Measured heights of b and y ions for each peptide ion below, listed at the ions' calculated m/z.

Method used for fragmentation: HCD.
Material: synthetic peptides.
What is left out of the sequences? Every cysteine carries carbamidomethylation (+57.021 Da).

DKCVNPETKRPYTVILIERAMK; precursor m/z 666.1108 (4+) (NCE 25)
-----
806.771 | 100 y20^3
753.428 | 48 y19^3
682.391 | 30 y17^3
844.925 | 30 b14^2
747.418 | 26 y6
720.405 | 22 y18^3
860.502 | 22 y7
901.467 | 22 b15^2
147.113 | 17 y1
244.129 | 17 b2
839.110 | 17 b21^3
430.755 | 13 y7^2
487.297 | 13 y8^2
634.334 | 13 y5
404.160 | 9 b3
563.619 | 9 b14^3
607.026 | 9 y15^3
795.430 | 9 b20^3
1023.082 | 9 y17^2
601.314 | 4 b15^3
-----

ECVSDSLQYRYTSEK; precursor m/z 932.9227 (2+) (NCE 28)
-----
1476.697 | 100 y12
290.081 | 99 b2
1274.638 | 81 y10
1074.521 | 58 y8
946.463 | 54 y7
788.386 | 52 y13^2
868.401 | 51 y14^2
637.822 | 49 y10^2
363.187 | 42 y3
1575.765 | 41 y13
147.113 | 36 y1
783.400 | 34 y6
738.852 | 31 y12^2
389.149 | 30 b3
1187.605 | 24 y9
276.155 | 22 y2
1389.664 | 22 y11
627.298 | 21 y5
1238.547 | 21 b10
1718.733 | 21 b14
591.208 | 18 b5
1502.658 | 16 b12
464.235 | 15 y4
678.240 | 14 b6
791.324 | 12 b7
-----

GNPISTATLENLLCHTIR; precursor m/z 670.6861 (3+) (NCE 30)
-----
814.925 | 100 y14^2
686.340 | 35 y5
799.424 | 32 y6
919.993 | 29 y16^2
771.409 | 28 y13^2
1026.551 | 22 y8
685.366 | 20 y11^2
1155.594 | 19 y9
172.072 | 18 b2
720.885 | 17 y12^2
871.467 | 16 y15^2
526.310 | 14 y4
269.124 | 13 b3
175.119 | 11 y1
1268.678 | 11 y10
578.301 | 10 y9^2
912.508 | 10 y7
389.251 | 9 y3
634.843 | 8 y10^2
288.203 | 4 y2
1369.726 | 4 y11
400.216 | 3 y6^2
513.779 | 3 y8^2
382.208 | 2 b4
-----

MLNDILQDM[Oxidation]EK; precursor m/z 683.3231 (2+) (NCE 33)
-----
779.360 | 100 y6
474.202 | 61 b4
245.132 | 60 b2
1121.514 | 59 y9
666.276 | 44 y5
538.218 | 38 y4
892.444 | 29 y7
1007.471 | 29 y8
423.191 | 22 y3
359.175 | 17 b3
943.455 | 17 b8
147.113 | 7 y1
587.286 | 7 b5
1234.598 | 7 y10
276.155 | 6 y2
700.370 | 2 b6
617.803 | 1 y10^2
-----

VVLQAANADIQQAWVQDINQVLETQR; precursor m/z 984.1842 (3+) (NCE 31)
-----
987.522 | 100 y8
1343.691 | 95 y11
646.352 | 84 y5
533.268 | 80 y4
404.225 | 74 y3
1215.633 | 63 y10
1442.760 | 48 y12
199.144 | 47 b2
745.420 | 47 y6
1100.606 | 46 y9
882.468 | 45 b9
175.119 | 33 y1
873.479 | 29 y7
511.324 | 25 b5
995.552 | 25 b10
1322.706 | 24 b13
303.178 | 23 y2
582.361 | 23 b6
767.441 | 21 b8
1628.839 | 21 y13
312.228 | 15 b3
1123.611 | 15 b11
696.404 | 14 b7
1251.669 | 8 b12
1699.876 | 7 y14
-----

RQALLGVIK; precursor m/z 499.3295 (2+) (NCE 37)
-----
639.394 | 100 b6
738.462 | 94 b7
147.113 | 58 y1
260.197 | 31 y2
469.288 | 16 b4
851.546 | 16 b8
582.372 | 8 b5
291.690 | 5 b5^2
320.200 | 4 b6^2
356.204 | 3 b3
416.287 | 3 y4
235.148 | 2 b4^2
359.265 | 2 y3
285.167 | 1 b2
529.371 | 1 y5
-----

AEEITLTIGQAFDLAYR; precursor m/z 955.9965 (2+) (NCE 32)
-----
1040.516 | 100 y9
1254.648 | 49 y11
330.130 | 40 b3
1153.600 | 31 y10
201.087 | 25 b2
522.303 | 25 y4
855.436 | 16 y7
1468.779 | 16 y13
544.261 | 15 b5
443.214 | 14 b4
983.495 | 14 y8
1367.732 | 13 y12
784.399 | 12 y6
409.219 | 10 y3
338.182 | 9 y2
175.119 | 7 y1
637.330 | 7 y5
657.345 | 5 b6
758.393 | 5 b7
-----

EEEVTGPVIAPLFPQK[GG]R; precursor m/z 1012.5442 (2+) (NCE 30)
-----
999.573 | 100 y7
1070.611 | 66 y8
642.368 | 38 y4
1379.816 | 28 y11
1183.695 | 26 y9
1436.837 | 25 y12
388.135 | 20 b3
1537.885 | 17 y13
259.092 | 11 b2
789.437 | 10 y5
841.394 | 6 b8
487.203 | 5 b4
588.251 | 5 b5
645.273 | 5 b6
175.119 | 4 y1
690.411 | 4 y11^2
742.325 | 3 b7
902.521 | 3 y6
954.478 | 3 b9
1025.515 | 3 b10
1282.763 | 3 y10
718.922 | 2 y12^2
769.446 | 2 y13^2
535.809 | 1 y8^2
545.315 | 1 y3
-----

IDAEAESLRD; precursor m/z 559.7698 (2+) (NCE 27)
-----
690.342 | 100 y6
229.118 | 97 b2
890.421 | 94 y8
1005.448 | 64 y9
619.305 | 52 y5
819.384 | 43 y7
300.155 | 37 b3
490.262 | 36 y4
429.198 | 18 b4
403.230 | 8 y3
445.714 | 8 y8^2
493.251 | 8 b9^2
290.146 | 7 y2
500.235 | 6 b5
629.278 | 3 b6
503.228 | 1 y9^2
-----

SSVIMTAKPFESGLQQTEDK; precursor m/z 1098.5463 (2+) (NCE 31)
-----
1378.649 | 100 y12
387.224 | 39 b4
274.140 | 37 b3
492.230 | 24 y4
262.140 | 18 y2
1005.485 | 18 y9
620.289 | 16 y5
518.264 | 13 b5
690.349 | 13 b7
748.347 | 13 y6
753.875 | 13 y13^2
918.453 | 13 y8
1506.743 | 13 y13
391.182 | 8 y3
619.312 | 8 b6
175.071 | 5 b2
905.438 | 5 y16^2
961.980 | 5 y17^2
1134.527 | 5 y10
147.113 | 3 y1
-----

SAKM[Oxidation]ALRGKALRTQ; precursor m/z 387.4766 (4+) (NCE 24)
-----
463.610 | 100 y12^3
487.289 | 30 y13^3
404.225 | 24 y3
517.309 | 18 y4
480.276 | 15 b9^2
159.076 | 14 b2
420.912 | 14 y11^3
467.610 | 12 b13^3
630.864 | 11 y11^2
433.927 | 10 b12^3
344.199 | 9 b10^3
294.677 | 7 y5^2
557.346 | 7 y10^2
588.346 | 7 y5
147.076 | 5 y1
381.894 | 5 b11^3
515.795 | 4 b10^2
248.124 | 3 y2
259.158 | 2 y4^2
287.171 | 2 b3
320.520 | 2 b9^3
465.286 | 2 y8^2
521.828 | 2 y9^2
371.900 | 1 y10^3
-----